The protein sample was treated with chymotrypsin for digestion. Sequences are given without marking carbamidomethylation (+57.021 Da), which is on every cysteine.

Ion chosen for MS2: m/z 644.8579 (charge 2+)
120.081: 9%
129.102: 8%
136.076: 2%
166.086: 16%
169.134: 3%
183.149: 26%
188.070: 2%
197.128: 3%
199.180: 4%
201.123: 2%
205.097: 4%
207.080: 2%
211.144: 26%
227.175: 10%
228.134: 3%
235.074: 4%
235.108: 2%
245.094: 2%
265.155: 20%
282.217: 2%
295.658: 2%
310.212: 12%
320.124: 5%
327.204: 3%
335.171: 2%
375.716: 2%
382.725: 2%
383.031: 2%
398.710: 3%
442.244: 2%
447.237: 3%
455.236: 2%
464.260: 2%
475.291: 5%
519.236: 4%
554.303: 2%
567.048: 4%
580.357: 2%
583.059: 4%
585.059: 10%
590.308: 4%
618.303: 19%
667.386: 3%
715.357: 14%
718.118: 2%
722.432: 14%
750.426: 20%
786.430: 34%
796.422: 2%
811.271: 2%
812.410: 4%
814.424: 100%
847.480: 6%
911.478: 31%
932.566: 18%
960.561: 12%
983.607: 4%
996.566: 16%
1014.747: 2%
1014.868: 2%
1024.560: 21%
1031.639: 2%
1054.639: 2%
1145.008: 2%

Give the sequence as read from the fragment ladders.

Charge 2+ and m/z 644.8579 put the neutral mass of the precursor at 1287.701 Da.

Here is the y series, read from the C-terminus and starting from water plus a proton (19.018):
y1 166.086: +147.068 = F
y2 265.155: +99.069 = V
y4 475.291: +210.136 = a gap consistent with L/I + P
y 983.607: +508.316 = a stretch of undetermined residues
y 1054.639: +71.032 = A
From the end of the y ladder to the whole peptide (MH+): 234.07 = a gap consistent with M(+15.99) + S

b ladder (N-terminus first), start = proton (1.007):
b2 235.074: +234.067 = a gap consistent with M(+15.99) + S
b 519.236: +284.162 = a gap consistent with Q + R
b 618.303: +99.067 = V
b 715.357: +97.054 = P
b 814.424: +99.067 = V
b 911.478: +97.054 = P
b 1024.560: +113.082 = L/I
Step from the final b ion to the whole peptide (MH+ - H2O): 246.14 = a gap consistent with F + V

From b 519.236, y 983.607 and the neutral mass: 213.13 = a gap consistent with G + R, or N + V

These steps get as far as (234.067 Da)A(213.13 Da)VPVPLVF, leaving the gaps open. Read L as L or I.

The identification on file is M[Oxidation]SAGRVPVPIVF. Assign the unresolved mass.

234.067 Da is M[Oxidation]S, whose residues add up to 234.067.
213.13 Da is GR, whose residues add up to 213.123.
The peptide's calculated mass is 1287.701 Da.

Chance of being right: 99%
Fragment assignments: b8+ 814.424 | a8+ 786.430 | b9+ 911.478 | internal PI 211.144 | internal PI-CO 183.149 | b10+ 1024.560 | b8-CH4SO+ 750.426 | y2+ 265.155 | b6+ 618.303 | y1+ 166.086 | a10+ 996.566 | b7+ 715.357 | internal VPI 310.212 | b10-CH4SO+ 960.561 | immonium F 120.081 | b9-CH4SO+ 847.480 | y4+ 475.291 | a6+ 590.308 | b2+ 235.074 | b5+ 519.236 | y9+ 983.607 | b8-H2O++ 398.710 | internal VP-CO 169.134 | internal VP 197.128 | b9-H2O++ 447.237 | y10+ 1054.639 | b5-CH4SO+ 455.236 | a2+ 207.080 | b6-CH4SO+ 554.303